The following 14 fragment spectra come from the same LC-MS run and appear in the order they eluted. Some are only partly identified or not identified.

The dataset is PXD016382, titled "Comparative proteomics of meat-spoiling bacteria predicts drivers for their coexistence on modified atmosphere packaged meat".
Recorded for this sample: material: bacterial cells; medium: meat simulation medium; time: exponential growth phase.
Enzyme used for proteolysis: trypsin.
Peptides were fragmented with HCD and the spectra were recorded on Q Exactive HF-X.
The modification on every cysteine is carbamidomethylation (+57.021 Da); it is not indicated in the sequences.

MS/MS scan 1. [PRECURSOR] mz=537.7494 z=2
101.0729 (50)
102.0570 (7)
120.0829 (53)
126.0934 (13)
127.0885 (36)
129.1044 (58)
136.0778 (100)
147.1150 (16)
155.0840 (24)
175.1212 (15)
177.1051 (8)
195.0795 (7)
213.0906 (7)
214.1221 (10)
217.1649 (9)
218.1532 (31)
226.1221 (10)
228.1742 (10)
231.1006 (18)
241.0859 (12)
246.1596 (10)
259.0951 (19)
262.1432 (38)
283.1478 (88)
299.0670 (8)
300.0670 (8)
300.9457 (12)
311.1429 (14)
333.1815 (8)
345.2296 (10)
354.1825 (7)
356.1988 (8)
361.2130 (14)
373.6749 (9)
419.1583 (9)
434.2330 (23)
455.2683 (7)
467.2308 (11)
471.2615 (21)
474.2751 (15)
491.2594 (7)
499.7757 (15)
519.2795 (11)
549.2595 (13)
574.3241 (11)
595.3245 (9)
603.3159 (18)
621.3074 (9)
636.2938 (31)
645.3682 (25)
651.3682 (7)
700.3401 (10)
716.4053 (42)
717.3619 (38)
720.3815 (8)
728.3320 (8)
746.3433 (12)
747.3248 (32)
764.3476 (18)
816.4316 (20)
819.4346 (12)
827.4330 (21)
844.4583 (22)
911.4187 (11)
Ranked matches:
1. YFQSN[Deamidated]TDAK [0.99]
Mass error: +16.5 ppm
Source protein: Inosine-5'-monophosphate dehydrogenase (guaB, A0A1D2KFH5)
Location: 405-413
Protein's organism: Brochothrix thermosphacta
Measured neutral mass: 1073.484 Da
Order not fixed by the main ion series: none
Interpreted peaks:
mz,ion
147.1150,y1
218.1532,y2
333.1815,y3
434.2330,y4
549.2595,y5
636.2938,y6
764.3476,y7
911.4187,y8
311.1429,b2
129.1044,y1-H2O
746.3433,y7-H2O
747.3248,y7-NH3
373.6749,y7-H2O 2+
283.1478,a2
101.0729,imm Q
120.0829,imm F
136.0778,imm Y

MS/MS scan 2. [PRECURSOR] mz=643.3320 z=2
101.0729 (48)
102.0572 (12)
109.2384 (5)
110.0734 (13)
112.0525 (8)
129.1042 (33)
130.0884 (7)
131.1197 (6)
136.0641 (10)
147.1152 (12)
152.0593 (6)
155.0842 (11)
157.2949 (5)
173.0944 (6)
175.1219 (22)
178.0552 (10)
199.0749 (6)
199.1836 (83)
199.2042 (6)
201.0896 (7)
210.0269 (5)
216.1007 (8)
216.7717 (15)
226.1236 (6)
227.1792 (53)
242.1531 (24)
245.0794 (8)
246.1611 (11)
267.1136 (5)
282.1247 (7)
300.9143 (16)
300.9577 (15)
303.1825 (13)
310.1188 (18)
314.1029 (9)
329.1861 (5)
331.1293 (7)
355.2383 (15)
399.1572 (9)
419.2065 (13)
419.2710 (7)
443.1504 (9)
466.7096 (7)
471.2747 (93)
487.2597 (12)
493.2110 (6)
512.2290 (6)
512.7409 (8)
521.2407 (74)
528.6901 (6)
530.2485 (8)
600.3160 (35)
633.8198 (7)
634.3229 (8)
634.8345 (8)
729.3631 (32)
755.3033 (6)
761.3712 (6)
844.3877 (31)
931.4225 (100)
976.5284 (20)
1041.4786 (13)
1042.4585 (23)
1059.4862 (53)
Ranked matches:
1. ILQSDEEPQAR [0.99]
Mass error: +14.3 ppm
Measured neutral mass: 1284.649 Da
Cleavage: one end was not made by the enzyme
Order not fixed by the main ion series: P8-Q9
Interpreted peaks:
mz,ion
175.1219,y1
246.1611,y2
471.2747,y4
600.3160,y5
729.3631,y6
844.3877,y7
931.4225,y8
1059.4862,y9
530.2485,y9 2+
227.1792,b2
355.2383,b3
1041.4786,y9-H2O
1042.4585,y9-NH3
521.2407,y9-H2O 2+
199.1836,a2
634.3229,p-H2O 2+
216.1007,internal-QS
226.1236,internal-PQ
242.1531,internal-LQ
245.0794,internal-DE
329.1861,internal-LQS
331.1293,internal-QSD
101.0729,imm Q
102.0572,imm E

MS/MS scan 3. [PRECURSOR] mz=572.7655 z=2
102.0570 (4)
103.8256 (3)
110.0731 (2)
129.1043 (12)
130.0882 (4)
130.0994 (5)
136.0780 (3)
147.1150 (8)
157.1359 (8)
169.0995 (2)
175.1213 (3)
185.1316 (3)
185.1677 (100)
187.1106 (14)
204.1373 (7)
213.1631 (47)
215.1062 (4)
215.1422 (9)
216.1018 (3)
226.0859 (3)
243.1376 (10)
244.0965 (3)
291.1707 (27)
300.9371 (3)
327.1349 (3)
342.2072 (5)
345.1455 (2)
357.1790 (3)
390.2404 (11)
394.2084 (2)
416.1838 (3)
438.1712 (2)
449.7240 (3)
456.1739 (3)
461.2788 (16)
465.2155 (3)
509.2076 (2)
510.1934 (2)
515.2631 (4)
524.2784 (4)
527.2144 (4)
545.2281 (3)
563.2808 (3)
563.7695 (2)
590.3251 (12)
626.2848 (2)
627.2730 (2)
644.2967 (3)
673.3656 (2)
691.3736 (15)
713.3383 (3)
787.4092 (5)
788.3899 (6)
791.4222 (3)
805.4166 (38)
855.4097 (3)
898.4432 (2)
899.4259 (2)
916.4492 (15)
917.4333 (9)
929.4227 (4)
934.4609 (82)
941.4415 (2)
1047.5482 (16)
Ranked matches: unassigned
Measured neutral mass: 1143.516 Da

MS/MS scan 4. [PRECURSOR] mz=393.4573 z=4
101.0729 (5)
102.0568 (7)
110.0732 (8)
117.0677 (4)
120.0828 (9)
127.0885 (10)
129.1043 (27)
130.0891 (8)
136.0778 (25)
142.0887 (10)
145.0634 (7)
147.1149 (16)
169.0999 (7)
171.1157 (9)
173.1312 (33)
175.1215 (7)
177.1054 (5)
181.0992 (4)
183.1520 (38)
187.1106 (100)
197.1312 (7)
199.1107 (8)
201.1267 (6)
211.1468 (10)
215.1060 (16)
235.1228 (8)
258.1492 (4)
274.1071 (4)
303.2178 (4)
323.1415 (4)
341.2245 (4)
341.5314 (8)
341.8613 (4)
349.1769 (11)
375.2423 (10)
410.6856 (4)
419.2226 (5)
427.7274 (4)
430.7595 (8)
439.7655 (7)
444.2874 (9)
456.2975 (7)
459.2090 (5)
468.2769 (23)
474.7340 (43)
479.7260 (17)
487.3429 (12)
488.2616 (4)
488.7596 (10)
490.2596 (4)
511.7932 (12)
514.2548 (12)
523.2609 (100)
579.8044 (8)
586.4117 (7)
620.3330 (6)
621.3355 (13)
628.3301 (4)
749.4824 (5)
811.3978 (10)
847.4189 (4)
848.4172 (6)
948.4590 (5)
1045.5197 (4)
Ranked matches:
1. DVTPIPHN[Ammonia-loss]GCRPPK [0.65]
Measured neutral mass: 1569.800 Da
Interpreted peaks:
mz,ion
147.1149,y1
341.2245,y3
171.1157,y3 2+
811.3978,y7
948.4590,y8
474.7340,y8 2+
1045.5197,y9
523.2609,y9 2+
349.1769,y9 3+
579.8044,y10 2+
628.3301,y11 2+
419.2226,y11 3+
215.1060,b2
129.1043,y1-H2O
130.0891,y1-NH3
187.1106,a2
173.1312,internal-VT-CO
181.0992,internal-TP-H2O
183.1520,internal-PI-CO
199.1107,internal-TP
201.1267,internal-VT
211.1468,internal-PI
235.1228,internal-PH
110.0732,imm H

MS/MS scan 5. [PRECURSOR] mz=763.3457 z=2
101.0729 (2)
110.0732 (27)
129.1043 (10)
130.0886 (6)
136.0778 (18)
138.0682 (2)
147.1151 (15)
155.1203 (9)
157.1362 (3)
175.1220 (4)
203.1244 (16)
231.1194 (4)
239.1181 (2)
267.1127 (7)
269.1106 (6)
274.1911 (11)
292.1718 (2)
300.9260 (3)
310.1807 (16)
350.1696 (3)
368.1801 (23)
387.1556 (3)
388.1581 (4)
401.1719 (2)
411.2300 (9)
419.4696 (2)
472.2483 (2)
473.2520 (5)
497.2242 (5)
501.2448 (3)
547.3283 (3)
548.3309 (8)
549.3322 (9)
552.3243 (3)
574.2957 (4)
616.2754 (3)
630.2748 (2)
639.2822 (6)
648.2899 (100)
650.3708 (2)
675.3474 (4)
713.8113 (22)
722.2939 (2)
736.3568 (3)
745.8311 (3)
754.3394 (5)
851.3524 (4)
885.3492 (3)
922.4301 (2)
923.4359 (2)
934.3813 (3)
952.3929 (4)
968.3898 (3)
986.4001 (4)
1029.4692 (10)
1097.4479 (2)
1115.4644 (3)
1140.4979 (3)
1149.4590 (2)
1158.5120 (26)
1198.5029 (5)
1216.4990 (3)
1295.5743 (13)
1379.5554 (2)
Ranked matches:
1. VMHEN[Ammonia-loss]GAETYTYK [0.70]
Measured neutral mass: 1524.677 Da
Interpreted peaks:
mz,ion
147.1151,y1
310.1807,y2
411.2300,y3
574.2957,y4
675.3474,y5
1029.4692,y9
1158.5120,y10
1295.5743,y11
648.2899,y11 2+
713.8113,y12 2+
231.1194,b2
368.1801,b3
497.2242,b4
851.3524,b8
952.3929,b9
1115.4644,b10
129.1043,y1-H2O
130.0886,y1-NH3
292.1718,y2-H2O
1140.4979,y10-H2O
639.2822,y11-H2O 2+
350.1696,b3-H2O
934.3813,b9-H2O
1097.4479,b10-H2O
1198.5029,b11-H2O
203.1244,a2
754.3394,p-H2O 2+
239.1181,internal-HE-CO
267.1127,internal-HE
269.1106,internal-MH
110.0732,imm H
136.0778,imm Y

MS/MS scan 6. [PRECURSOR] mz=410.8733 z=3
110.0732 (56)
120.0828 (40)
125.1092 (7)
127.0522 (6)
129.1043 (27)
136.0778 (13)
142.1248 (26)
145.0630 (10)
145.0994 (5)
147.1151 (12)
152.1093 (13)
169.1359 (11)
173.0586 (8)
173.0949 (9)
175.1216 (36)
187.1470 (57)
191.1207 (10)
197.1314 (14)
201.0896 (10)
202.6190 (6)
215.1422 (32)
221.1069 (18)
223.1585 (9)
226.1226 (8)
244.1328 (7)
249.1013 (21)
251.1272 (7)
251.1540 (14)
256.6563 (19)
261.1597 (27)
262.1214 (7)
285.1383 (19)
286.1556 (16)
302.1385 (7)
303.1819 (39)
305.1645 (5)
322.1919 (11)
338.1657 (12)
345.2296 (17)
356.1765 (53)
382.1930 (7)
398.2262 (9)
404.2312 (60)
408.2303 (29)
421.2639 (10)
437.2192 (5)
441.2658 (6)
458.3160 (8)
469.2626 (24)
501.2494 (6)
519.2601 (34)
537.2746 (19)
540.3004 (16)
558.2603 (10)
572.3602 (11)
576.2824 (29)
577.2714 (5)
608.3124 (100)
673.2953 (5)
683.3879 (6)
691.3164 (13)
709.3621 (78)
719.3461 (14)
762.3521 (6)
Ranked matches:
1. AFHLAN[Deamidated]GDTQR [0.98]
Mass error: +15.6 ppm
Source protein: Probable glycine dehydrogenase (decarboxylating) subunit 2 (gcvPB, A0A2X0QD22)
Location: 153-163
Protein's organism: Brochothrix thermosphacta
Measured neutral mass: 1229.598 Da
Order not fixed by the main ion series: A1-H3
Interpreted peaks:
mz,ion
175.1216,y1
303.1819,y2
404.2312,y3
202.6190,y3 2+
519.2601,y4
576.2824,y5
691.3164,y6
762.3521,y7
356.1765,b3
469.2626,b4
540.3004,b5
286.1556,y2-NH3
501.2494,y4-H2O
251.1272,y4-H2O 2+
673.2953,y6-H2O
338.1657,b3-H2O
191.1207,a2
441.2658,a4
322.1919,internal-HLA
398.2262,internal-FHL
437.2192,internal-HLAN[Deamidated]
110.0732,imm H
120.0828,imm F

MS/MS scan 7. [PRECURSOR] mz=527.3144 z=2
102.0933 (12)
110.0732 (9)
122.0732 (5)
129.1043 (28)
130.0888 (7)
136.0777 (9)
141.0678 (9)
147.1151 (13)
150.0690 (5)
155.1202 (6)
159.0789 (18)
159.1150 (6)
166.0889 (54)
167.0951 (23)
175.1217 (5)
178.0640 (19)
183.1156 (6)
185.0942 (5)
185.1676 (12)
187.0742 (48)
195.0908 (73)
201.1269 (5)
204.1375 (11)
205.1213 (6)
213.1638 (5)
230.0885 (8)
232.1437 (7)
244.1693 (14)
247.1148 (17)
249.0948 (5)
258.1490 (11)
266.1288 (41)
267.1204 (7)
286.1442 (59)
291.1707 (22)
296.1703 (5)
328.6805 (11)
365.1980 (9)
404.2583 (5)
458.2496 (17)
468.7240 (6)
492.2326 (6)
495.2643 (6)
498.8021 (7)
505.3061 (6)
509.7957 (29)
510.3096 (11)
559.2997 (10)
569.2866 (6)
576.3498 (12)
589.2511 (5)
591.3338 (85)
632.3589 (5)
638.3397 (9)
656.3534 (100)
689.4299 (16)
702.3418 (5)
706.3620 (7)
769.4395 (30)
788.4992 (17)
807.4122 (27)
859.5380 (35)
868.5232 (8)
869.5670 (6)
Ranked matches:
1. GHAVLATISGK [0.99]
Mass error: +15.6 ppm
Source protein: Translation initiation factor IF-1 (infA, A0A1D2KUH5)
Location: 29-39
Protein's organism: Brochothrix thermosphacta
Measured neutral mass: 1052.614 Da
Cleavage: one end was not made by the enzyme
Order not fixed by the main ion series: none
Interpreted peaks:
mz,ion
147.1151,y1
204.1375,y2
291.1707,y3
404.2583,y4
505.3061,y5
576.3498,y6
689.4299,y7
788.4992,y8
859.5380,y9
498.8021,y10 2+
195.0908,b2
266.1288,b3
365.1980,b4
129.1043,y1-H2O
130.0888,y1-NH3
632.3589,b7-H2O
167.0951,a2
258.1490,internal-ISG
110.0732,imm H

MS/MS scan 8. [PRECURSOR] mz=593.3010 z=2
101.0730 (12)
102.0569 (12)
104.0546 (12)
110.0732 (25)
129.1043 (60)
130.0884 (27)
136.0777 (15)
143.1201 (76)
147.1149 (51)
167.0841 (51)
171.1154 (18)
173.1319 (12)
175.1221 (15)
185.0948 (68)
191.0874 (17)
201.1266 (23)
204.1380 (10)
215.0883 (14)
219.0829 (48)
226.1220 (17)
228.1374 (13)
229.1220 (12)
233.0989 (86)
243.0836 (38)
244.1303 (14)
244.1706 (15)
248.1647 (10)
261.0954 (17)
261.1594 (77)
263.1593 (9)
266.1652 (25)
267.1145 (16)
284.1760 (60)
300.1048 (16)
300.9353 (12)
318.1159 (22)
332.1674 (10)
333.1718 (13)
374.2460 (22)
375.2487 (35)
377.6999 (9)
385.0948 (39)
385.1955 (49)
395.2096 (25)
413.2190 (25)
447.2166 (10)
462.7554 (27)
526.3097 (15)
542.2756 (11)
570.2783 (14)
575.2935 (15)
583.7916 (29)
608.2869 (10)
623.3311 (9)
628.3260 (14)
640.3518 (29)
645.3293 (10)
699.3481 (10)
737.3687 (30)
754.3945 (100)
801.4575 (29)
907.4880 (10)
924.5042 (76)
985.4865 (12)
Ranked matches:
1. EMGINNIEHK via the M+1 peak [0.99]
Source protein: DNA phosphorothioation-dependent restriction protein DptF (dptF, A0A1D2LKS2)
Location: 229-238
Protein's organism: Brochothrix thermosphacta
Measured neutral mass: 1184.587 Da (M+1 peak)
Order not fixed by the main ion series: E1-M2
Interpreted peaks:
mz,ion
147.1149,y1
284.1760,y2
413.2190,y3
526.3097,y4
640.3518,y5
754.3945,y6
377.6999,y6 2+
924.5042,y8
462.7554,y8 2+
261.0954,b2
318.1159,b3
129.1043,y1-H2O
130.0884,y1-NH3
266.1652,y2-H2O
395.2096,y3-H2O
737.3687,y6-NH3
243.0836,b2-H2O
300.1048,b3-H2O
102.0569,a1
233.0989,a2
583.7916,p-H2O 2+
143.1201,internal-GI-CO
171.1154,internal-GI
228.1374,internal-IN
267.1145,internal-EH
104.0546,imm M
110.0732,imm H

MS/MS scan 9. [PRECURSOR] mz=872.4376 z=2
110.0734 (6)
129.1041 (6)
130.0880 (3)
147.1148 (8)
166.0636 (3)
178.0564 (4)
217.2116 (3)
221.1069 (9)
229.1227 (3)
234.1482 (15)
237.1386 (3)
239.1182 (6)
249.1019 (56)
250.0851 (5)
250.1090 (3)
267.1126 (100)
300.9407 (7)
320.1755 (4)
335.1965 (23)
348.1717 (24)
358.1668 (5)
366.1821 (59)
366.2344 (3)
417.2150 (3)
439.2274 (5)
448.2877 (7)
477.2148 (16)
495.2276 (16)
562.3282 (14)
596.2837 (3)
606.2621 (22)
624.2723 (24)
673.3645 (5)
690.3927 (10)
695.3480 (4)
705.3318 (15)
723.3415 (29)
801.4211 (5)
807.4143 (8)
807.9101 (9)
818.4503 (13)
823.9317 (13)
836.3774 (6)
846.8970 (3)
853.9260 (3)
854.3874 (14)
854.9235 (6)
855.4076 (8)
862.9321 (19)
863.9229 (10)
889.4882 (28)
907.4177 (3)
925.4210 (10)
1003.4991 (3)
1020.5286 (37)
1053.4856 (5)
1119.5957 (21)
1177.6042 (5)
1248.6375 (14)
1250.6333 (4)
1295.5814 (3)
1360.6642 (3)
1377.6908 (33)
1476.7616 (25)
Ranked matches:
1. EHVEEVMAQQNLTSK via the M+1 peak [0.99]
Source protein: Ribosomal RNA small subunit methyltransferase I (rsmI, A0A1D2LGR4)
Location: 251-265
Protein's organism: Brochothrix thermosphacta
Measured neutral mass: 1742.861 Da (M+1 peak)
Order not fixed by the main ion series: none
Interpreted peaks:
mz,ion
147.1148,y1
234.1482,y2
335.1965,y3
448.2877,y4
562.3282,y5
690.3927,y6
818.4503,y7
889.4882,y8
1020.5286,y9
1119.5957,y10
1248.6375,y11
1377.6908,y12
1476.7616,y13
807.4143,y14 2+
267.1126,b2
366.1821,b3
495.2276,b4
624.2723,b5
723.3415,b6
854.3874,b7
925.4210,b8
1053.4856,b9
1295.5814,b11
129.1041,y1-H2O
130.0880,y1-NH3
673.3645,y6-NH3
801.4211,y7-NH3
1003.4991,y9-NH3
1360.6642,y12-NH3
249.1019,b2-H2O
348.1717,b3-H2O
477.2148,b4-H2O
606.2621,b5-H2O
705.3318,b6-H2O
836.3774,b7-H2O
907.4177,b8-H2O
239.1182,a2
695.3480,a6
862.9321,p-H2O 2+
229.1227,internal-VE
237.1386,internal-HV
358.1668,internal-VEE
110.0734,imm H
807.9101,y14 2+ iso1

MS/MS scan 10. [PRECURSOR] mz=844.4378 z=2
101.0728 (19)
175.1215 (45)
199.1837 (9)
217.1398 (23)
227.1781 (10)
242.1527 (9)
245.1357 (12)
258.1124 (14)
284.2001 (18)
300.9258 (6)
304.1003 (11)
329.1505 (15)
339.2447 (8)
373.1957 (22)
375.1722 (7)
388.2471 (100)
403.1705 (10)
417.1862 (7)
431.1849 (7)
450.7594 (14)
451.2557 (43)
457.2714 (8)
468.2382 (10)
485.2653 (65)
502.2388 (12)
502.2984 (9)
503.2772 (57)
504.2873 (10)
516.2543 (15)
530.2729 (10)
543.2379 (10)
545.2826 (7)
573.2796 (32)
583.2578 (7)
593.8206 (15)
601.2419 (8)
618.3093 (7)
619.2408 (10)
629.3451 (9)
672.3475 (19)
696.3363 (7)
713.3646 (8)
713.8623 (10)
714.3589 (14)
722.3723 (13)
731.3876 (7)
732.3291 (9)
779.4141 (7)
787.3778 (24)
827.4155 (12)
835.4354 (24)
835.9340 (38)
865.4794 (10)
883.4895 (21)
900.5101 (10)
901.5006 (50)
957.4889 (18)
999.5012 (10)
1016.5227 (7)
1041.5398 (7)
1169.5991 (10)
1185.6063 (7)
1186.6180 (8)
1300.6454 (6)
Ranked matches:
1. MLQEAVDGLIDN[Deamidated]GRR [0.99]
Mass error: +14.9 ppm
Source protein: DNA-directed RNA polymerase subunit beta' (rpoC, P77839)
Location: 287-301
Protein's organism: Brochothrix thermosphacta
Measured neutral mass: 1686.861 Da
Order not fixed by the main ion series: M1-L2, G8-L9, G13-R14
Interpreted peaks:
mz,ion
175.1215,y1
388.2471,y3
503.2772,y4
618.3093,y5
731.3876,y6
901.5006,y8
451.2557,y8 2+
1016.5227,y9
593.8206,y11 2+
722.3723,y13 2+
245.1357,b2
373.1957,b3
502.2388,b4
573.2796,b5
672.3475,b6
787.3778,b7
957.4889,b9
1185.6063,b11
485.2653,y4-H2O
714.3589,y6-NH3
883.4895,y8-H2O
999.5012,y9-NH3
1169.5991,y11-NH3
713.3646,y13-H2O 2+
713.8623,y13-NH3 2+
217.1398,a2
545.2826,a5
835.4354,p-H2O 2+
835.9340,p-NH3 2+
199.1837,internal-LI-CO
227.1781,internal-LI
242.1527,internal-LQ
258.1124,internal-QE
284.2001,internal-GLI
329.1505,internal-QEA
101.0728,imm Q
1186.6180,b11 iso1

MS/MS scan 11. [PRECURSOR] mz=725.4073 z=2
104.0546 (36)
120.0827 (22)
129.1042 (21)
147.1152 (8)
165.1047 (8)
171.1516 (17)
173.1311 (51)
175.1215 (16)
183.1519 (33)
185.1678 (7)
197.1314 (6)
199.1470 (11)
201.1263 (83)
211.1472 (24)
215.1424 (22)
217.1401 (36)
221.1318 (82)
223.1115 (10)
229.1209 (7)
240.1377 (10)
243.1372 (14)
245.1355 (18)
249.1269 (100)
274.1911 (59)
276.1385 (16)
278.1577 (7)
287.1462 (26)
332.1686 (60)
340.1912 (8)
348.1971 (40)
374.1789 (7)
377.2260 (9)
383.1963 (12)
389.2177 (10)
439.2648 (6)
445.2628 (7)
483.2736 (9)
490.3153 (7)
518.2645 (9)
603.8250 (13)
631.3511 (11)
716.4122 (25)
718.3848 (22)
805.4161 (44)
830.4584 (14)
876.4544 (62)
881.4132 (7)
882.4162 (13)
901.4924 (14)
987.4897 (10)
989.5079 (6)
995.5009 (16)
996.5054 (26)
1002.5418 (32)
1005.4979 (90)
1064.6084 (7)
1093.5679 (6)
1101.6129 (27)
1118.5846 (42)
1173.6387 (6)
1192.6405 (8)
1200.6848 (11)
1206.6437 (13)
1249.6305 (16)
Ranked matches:
1. TFVVTANPEIVMK via the M+1 peak [0.99]
Measured neutral mass: 1448.800 Da (M+1 peak)
Order not fixed by the main ion series: T1-F2, P8-E9
Interpreted peaks:
mz,ion
147.1152,y1
278.1577,y2
377.2260,y3
490.3153,y4
716.4122,y6
830.4584,y7
901.4924,y8
1002.5418,y9
1101.6129,y10
1200.6848,y11
249.1269,b2
348.1971,b3
129.1042,y1-H2O
221.1318,a2
340.1912,internal-PEI
439.2648,internal-PEIV
104.0546,imm M
120.0827,imm F

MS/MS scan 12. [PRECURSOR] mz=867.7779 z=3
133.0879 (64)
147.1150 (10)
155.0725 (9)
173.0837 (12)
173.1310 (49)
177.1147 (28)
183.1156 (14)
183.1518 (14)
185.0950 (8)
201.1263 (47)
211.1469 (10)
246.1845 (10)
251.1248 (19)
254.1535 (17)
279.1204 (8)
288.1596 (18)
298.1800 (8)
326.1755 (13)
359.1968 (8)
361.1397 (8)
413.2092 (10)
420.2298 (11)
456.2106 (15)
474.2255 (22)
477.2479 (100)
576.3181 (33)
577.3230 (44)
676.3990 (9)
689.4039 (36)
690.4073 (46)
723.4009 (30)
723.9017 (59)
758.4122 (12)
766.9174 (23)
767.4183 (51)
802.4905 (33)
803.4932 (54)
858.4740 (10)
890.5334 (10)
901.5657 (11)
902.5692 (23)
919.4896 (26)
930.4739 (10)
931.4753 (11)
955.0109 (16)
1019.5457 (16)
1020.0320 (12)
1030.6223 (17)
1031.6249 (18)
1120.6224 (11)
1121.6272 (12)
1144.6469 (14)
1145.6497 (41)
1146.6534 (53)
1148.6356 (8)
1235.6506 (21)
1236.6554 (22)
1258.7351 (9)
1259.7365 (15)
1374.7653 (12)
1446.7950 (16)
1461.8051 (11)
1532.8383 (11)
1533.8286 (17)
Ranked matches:
1. MFN[Deamidated]GLEAPTQGAIHINDVMISDVK [0.35]
2. MFNGLEAPTQGAIHINDVMISDVK via the M+1 peak [0.25]
Measured neutral mass: 2600.312 Da
Interpreted peaks, assuming the first:
mz,ion
147.1150,y1
246.1845,y2
919.4896,y17 2+
955.0109,y18 2+
279.1204,b2
251.1248,a2

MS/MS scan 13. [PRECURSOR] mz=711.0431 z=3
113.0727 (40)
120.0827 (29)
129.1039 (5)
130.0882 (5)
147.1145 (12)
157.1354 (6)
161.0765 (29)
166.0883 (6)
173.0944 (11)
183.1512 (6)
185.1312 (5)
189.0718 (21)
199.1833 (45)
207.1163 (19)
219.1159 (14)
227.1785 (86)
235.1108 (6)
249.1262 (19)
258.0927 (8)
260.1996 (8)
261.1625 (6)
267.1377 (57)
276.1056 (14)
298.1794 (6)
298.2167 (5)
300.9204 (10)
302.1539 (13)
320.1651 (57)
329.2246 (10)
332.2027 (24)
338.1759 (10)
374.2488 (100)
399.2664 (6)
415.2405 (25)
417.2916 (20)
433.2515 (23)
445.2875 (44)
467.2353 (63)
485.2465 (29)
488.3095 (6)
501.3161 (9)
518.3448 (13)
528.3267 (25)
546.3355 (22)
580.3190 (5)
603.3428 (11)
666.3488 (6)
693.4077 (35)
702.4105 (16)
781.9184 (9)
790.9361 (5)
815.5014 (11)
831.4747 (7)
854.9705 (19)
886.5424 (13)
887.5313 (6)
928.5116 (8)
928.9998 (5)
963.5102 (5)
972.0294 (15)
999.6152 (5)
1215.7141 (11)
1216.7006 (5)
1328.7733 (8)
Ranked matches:
1. GMSFGAN[Deamidated]HLSELALVDEVIK [0.95]
Mass error: +19.1 ppm
Source protein: Glutamate-1-semialdehyde 2,1-aminomutase (hemL, A0A1D2KDS5)
Location: 87-106
Protein's organism: Brochothrix thermosphacta
Measured neutral mass: 2130.107 Da
Order not fixed by the main ion series: G1-M2, G5-A6, N7-H8, S10-E11, E17-V18
Interpreted peaks:
mz,ion
147.1145,y1
260.1996,y2
488.3095,y4
603.3428,y5
702.4105,y6
815.5014,y7
886.5424,y8
999.6152,y9
1215.7141,y11
1328.7733,y12
790.9361,y14 2+
854.9705,y16 2+
928.5116,y17 2+
972.0294,y18 2+
189.0718,b2
276.1056,b3
129.1039,y1-H2O
130.0882,y1-NH3
781.9184,y14-H2O 2+
963.5102,y18-NH3 2+
258.0927,b3-H2O
161.0765,a2
120.0827,imm F

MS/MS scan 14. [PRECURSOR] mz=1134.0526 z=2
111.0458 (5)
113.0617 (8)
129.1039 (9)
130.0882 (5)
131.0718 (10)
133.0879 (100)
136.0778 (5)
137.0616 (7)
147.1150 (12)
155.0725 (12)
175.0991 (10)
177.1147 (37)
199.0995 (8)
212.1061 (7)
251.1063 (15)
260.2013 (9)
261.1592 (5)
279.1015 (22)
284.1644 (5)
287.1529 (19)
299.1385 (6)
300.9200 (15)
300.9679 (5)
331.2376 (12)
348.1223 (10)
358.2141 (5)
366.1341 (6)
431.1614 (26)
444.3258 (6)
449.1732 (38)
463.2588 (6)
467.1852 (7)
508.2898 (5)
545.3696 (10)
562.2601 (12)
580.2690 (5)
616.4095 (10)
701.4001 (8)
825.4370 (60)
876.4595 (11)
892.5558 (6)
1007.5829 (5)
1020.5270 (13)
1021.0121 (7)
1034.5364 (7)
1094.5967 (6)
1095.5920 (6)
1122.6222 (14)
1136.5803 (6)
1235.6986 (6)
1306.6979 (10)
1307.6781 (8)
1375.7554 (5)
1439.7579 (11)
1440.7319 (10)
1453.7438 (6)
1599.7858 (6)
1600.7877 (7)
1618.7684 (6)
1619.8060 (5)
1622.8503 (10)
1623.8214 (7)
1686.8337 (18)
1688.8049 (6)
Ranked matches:
1. DYSTISCGM[Oxidation]IDDYLATLALK via the M+1 peak [0.99]
Measured neutral mass: 2266.091 Da (M+1 peak)
Order not fixed by the main ion series: D1-Y2, G8-M9, Y13-L14
Interpreted peaks:
mz,ion
147.1150,y1
260.2013,y2
331.2376,y3
444.3258,y4
545.3696,y5
616.4095,y6
892.5558,y8
1007.5829,y9
1122.6222,y10
1235.6986,y11
1439.7579,y13
1599.7858,y14
1686.8337,y15
279.1015,b2
366.1341,b3
467.1852,b4
580.2690,b5
129.1039,y1-H2O
130.0882,y1-NH3
1375.7554,y13-CH4SO
348.1223,b3-H2O
449.1732,b4-H2O
562.2601,b5-H2O
251.1063,a2
136.0778,imm Y
1600.7877,y14 iso1